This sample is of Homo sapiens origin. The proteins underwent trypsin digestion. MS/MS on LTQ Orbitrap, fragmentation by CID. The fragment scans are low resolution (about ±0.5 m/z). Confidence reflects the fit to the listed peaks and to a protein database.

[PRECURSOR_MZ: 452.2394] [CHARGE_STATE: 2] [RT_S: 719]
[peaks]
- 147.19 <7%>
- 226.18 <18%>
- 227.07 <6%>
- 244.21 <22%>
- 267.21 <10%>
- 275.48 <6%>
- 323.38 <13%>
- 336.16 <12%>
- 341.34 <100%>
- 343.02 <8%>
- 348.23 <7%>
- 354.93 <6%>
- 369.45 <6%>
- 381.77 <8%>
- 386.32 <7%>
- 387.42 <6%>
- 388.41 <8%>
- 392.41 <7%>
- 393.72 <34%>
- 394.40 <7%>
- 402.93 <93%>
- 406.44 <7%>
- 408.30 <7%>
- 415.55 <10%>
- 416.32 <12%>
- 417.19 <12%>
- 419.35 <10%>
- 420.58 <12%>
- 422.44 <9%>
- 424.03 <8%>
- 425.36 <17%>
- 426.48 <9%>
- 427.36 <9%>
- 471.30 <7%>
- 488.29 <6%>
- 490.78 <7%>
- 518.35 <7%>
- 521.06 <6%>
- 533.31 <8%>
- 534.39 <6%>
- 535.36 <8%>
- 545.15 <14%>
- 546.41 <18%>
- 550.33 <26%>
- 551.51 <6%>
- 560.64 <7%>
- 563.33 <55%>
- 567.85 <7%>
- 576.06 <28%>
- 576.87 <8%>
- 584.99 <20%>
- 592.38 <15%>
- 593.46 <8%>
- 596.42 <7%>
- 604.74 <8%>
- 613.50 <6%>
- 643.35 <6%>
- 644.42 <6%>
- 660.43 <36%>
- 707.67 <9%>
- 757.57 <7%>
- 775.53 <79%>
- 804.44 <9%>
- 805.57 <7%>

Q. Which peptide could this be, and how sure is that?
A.
1. KDGYVPPK (confidence 0.98)

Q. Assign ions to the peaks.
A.
| m/z | ion |
|---|---|
| 341.34 | y3 |
| 775.53 | y7 |
| 563.33 | b5 |
| 660.43 | y6 |
| 244.21 | b2 or y2 |
| 226.18 | b2-H2O or y2-H2O |
| 546.41 | b5-NH3 |
| 323.38 | y3-H2O |
| 535.36 | a5 |
| 388.41 | y7(2+) |
| 147.19 | y1 |

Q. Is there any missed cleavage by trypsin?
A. 1 missed: after K1.

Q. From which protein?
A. Coronin-1A (CORO1A, P31146), residues 393 to 400.